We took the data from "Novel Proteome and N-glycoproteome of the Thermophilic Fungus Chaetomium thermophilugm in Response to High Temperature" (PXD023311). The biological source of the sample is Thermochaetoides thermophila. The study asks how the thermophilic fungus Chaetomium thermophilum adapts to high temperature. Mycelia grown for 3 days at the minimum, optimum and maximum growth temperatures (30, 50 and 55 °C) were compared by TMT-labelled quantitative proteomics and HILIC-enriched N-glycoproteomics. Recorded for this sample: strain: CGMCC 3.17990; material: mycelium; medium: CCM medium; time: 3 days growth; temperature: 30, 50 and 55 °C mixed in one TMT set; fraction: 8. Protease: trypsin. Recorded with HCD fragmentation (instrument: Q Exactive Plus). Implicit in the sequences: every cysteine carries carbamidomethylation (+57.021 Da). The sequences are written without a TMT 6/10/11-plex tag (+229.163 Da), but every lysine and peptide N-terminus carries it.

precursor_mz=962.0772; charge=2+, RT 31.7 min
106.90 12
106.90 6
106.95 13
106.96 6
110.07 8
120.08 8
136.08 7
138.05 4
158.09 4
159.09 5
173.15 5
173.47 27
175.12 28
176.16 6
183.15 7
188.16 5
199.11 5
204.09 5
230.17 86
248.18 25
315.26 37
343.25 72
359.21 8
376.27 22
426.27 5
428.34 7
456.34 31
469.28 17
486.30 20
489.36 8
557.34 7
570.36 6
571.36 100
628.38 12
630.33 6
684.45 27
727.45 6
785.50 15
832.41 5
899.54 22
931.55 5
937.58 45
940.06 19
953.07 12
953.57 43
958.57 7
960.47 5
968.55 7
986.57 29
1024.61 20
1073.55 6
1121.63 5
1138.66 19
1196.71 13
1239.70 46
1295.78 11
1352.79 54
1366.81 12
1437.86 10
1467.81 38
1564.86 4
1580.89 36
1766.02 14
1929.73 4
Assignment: IIDITNSPLVAAPTLR, 99%
Modified residues: only the fixed ones | Precursor mass error: -0.3 ppm | Share of listed intensity explained: 77% | Cleavages seen: 12 of 15 | Source protein: Voltage-gated chloride channel-like protein (CTHT_0070490, G0SHL8) | Residues: 750-765 | Protein's organism: Chaetomium thermophilum | Neutral mass: 1922.140 Da | Residues whose order the peaks leave open: P8-L9, P13-L15
Assignments: 175.12 [y1], 486.30 [y4], 557.34 [y5], 628.38 [y6], 727.45 [y7], 937.58 [y9], 1024.61 [y10], 1138.66 [y11], 1239.70 [y12], 1352.79 [y13], 1467.81 [y14], 1580.89 [y15], 343.25 [b1], 456.34 [b2], 571.36 [b3], 684.45 [b4], 785.50 [b5], 899.54 [b6], 986.57 [b7], 1196.71 [b9], 1295.78 [b10], 1366.81 [b11], 1437.86 [b12], 158.09 [y1-NH3], 469.28 [y4-NH3], 1121.63 [y11-NH3], 968.55 [b7-H2O], 315.26 [a1], 428.34 [a2], 958.57 [a7], 953.07 [precursor-H2O++], 953.57 [precursor-NH3++], 199.11 [internal PT], 230.17 [tag ion]